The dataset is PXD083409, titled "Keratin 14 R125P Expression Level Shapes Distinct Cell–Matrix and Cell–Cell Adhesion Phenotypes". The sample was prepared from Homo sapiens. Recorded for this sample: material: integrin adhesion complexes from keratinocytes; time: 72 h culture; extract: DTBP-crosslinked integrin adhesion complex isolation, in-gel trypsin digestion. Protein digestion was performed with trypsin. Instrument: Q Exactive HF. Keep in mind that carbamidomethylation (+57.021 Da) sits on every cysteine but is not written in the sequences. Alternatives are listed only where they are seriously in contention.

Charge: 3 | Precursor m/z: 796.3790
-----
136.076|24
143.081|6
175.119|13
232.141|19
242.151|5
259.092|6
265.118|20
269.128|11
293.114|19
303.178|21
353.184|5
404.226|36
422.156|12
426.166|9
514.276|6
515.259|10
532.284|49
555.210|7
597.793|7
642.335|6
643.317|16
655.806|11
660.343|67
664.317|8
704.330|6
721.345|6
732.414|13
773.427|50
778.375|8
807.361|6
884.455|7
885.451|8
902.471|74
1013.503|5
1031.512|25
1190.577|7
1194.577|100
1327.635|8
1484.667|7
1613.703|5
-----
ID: no reliable match